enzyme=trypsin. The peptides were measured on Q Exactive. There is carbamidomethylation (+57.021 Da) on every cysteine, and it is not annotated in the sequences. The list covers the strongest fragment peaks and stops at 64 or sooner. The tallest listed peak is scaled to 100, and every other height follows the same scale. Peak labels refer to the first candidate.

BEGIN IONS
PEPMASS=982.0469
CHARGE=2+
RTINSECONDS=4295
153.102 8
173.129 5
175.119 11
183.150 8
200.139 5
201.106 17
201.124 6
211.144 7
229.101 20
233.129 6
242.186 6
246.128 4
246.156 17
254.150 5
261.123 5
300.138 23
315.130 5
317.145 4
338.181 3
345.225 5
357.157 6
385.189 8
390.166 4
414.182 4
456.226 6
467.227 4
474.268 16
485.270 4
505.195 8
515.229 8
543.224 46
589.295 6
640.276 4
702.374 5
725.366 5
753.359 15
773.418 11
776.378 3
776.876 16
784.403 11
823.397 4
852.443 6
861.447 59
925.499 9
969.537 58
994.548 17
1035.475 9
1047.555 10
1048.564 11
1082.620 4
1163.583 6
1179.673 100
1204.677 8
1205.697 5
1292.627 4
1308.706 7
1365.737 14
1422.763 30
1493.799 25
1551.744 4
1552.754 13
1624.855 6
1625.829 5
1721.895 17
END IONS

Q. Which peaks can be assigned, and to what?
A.
  175.119 y1 +R
  246.156 y2 +A
  345.225 y3 +V
  474.268 y4 +E
  589.295 y5 +D
  702.374 y6 +L
  773.418 y7 +A
  969.537 y9 +PV
  485.270 y9++
  1082.620 y10 +I
  1179.673 y11 +P
  1308.706 y12 +E
  1365.737 y13 +G
  1422.763 y14 +G
  1493.799 y15 +A
  1624.855 y16 +M
  1721.895 y17 +P
  861.447 y17++
  925.499 y18++ +K
  242.186 b2 +LK
  784.403 b8
  994.548 b10 +PI
  852.443 y17-H2O++
  183.150 int PI-CO
  201.106 int PM-CO
  211.144 int PI
  229.101 int PM
  300.138 int PMA
  315.130 int AGGE
  357.157 int PMAG
  414.182 int PMAGG
  543.224 int PMAGGE

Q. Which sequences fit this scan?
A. LKPMAGGEPIPVALDEVAR
Confidence in the match: strong, 90%

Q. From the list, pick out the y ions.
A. y1, y2, y3, y4, y5, y6, y7, y9, y10, y11, y12, y13, y14, y15, y16, y17 and y18.

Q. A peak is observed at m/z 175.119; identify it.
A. That's y1 at m/z 175.119, in other words the last residue (R), charge 1+.

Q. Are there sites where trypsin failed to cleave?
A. The peptide contains none.

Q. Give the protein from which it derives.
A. Histidine--tRNA ligase (hisS, Q1D613), residues 397 to 415.